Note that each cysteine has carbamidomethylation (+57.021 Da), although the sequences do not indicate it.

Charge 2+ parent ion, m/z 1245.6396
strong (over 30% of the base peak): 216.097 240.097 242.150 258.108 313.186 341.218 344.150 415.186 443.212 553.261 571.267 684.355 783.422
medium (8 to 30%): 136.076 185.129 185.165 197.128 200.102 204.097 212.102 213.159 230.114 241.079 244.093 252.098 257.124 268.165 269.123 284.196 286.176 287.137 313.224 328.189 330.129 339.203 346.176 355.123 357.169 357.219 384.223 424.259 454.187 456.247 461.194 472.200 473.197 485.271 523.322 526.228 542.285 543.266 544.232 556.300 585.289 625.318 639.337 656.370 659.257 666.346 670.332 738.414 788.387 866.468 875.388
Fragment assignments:
ion	m/z
y2	204.097
y4	461.194
y8	875.388
b3	242.150
b4	341.218
b5	456.247
b6	571.267
b7	684.355
b8	783.422
y6-NH3	659.257
b6-H2O	553.261
b7-H2O	666.346
a4	313.224
internal-ALT-H2O	268.165
internal-QAS-H2O	269.123
internal-ALV	284.196
internal-ALT	286.176
internal-QAS	287.137
internal-AIQ	313.186
internal-VDD	330.129
internal-AIQA	384.223
internal-LVDD	443.212
internal-SQQE	473.197
imm. Y	136.076
Candidates:
#1 GALVDDIVYTVALTAIQASQQENA	very likely, 90%
Modifications: none
Molecular formula: C108H176N28O39
Precursor error: -0.1 ppm
Share of listed intensity explained: 46%
Backbone bonds with an ion: 9 of 23
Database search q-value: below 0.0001
Species: Proteus mirabilis
Order not fixed by the main ion series: G1-L3, Y9-I16, Q17-Q20, Q21-E22, N23-A24

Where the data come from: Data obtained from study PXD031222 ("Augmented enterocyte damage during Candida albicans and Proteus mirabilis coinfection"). Species listed for the study: Candida albicans and Proteus mirabilis HI4320. The sample: strain: HI4320; medium: KBM cell culture medium; treatment: none (unconditioned medium); time: 5 h. For digestion, trypsin was used. Instrument for these spectra: Q Exactive HF.